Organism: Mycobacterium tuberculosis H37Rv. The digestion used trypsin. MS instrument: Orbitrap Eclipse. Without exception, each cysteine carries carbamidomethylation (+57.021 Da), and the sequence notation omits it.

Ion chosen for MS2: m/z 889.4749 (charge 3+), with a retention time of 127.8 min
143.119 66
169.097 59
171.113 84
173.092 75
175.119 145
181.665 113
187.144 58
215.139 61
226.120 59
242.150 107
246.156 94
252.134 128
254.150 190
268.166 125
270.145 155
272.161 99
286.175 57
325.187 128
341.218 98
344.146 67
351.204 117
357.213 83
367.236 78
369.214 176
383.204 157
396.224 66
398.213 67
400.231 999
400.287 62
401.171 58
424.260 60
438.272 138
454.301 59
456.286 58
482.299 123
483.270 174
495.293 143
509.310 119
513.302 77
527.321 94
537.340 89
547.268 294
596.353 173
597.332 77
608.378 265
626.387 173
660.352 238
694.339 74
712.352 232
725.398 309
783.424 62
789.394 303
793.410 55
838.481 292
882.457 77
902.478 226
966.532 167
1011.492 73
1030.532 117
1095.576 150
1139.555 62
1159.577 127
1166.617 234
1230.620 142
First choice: VATLAGLPATVIDDVAEQLELM(ox)PGAR [0.99]
Modified residues: oxidation on M22; Theoretical neutral mass: 2665.3997 Da; Mass error: +1.2 ppm; Explained intensity: 79%; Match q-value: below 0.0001; Order not fixed by the main ion series: V1-A2, L4-A5, P8-V15, P23-G24
Identified fragments: a(2) at 143.119 | internal PA at 169.097 | b(2) at 171.113 | internal AT at 173.092 | y(1) at 175.119 | internal TL-CO at 187.144 | internal TL at 215.139 | internal PGA at 226.120 | internal QL at 242.150 | y(2) at 246.156 | internal PAT-H2O at 252.134 | b(3)-H2O at 254.150 | internal GLP at 268.166 | internal PAT at 270.145 | b(3) at 272.161 | internal ATL at 286.175 | internal IDD at 344.146 | internal ATLA at 357.213 | b(4)-H2O at 367.236 | internal PATV at 369.214 | y(4)-NH3 at 383.204 | y(4) at 400.231 | b(5)-H2O at 438.272 | b(5) at 456.286 | internal PATVI at 482.299 | y(5)-CH4SO at 483.270 | b(6)-H2O at 495.293 | b(6) at 513.302 | y(5) at 547.268 | y(6)-CH4SO at 596.353 | b(7)-H2O at 608.378 | b(7) at 626.387 | y(6) at 660.352 | y(7)-CH4SO at 725.398 | y(7) at 789.394 | y(8)-CH4SO at 838.481 | y(8) at 902.478 | y(9)-CH4SO at 966.532 | y(9) at 1030.532 | y(10)-CH4SO at 1095.576 | y(10) at 1159.577 | y(11)-CH4SO at 1166.617 | y(11) at 1230.620